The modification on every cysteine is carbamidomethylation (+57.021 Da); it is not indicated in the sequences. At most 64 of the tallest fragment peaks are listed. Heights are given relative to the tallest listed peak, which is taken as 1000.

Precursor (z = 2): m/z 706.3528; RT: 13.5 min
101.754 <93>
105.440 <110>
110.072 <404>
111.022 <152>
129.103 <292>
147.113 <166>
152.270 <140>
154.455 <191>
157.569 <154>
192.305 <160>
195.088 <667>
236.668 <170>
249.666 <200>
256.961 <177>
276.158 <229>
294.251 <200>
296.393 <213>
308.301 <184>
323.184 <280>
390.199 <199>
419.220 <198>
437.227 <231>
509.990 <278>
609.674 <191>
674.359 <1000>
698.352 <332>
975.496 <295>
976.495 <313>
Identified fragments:
147.113 y1+ +K
276.158 y2+ +E
390.199 y3+ +N
975.496 y8+
195.088 b2+ +HG
323.184 b3+ +K
437.227 b4+ +N
129.103 y1-H2O+
419.220 b4-H2O+
674.359 parent-CH4SO++
110.072 immonium H
976.495 y8+ iso1
Top candidate: HGKNPVM(+15.99)ELNEK, probability 99%
Modifications: oxidation on M7
Formula: C59H98N18O20S
Calculated mass: 1410.6925 Da
Explained intensity: 59%
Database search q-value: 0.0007
Protein: Interleukin enhancer-binding factor 3 (ILF3, Q12906)
Protein's organism: Homo sapiens

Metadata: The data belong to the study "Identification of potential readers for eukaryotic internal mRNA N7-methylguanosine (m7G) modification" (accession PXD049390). Material from Homo sapiens was analysed. Sample details: strain: HepG2; material: cell lysate; extract: biotinylated RNA probe streptavidin pull-down; fraction: gel band 04. Digestion: trypsin. MS/MS acquired on Orbitrap Fusion Lumos.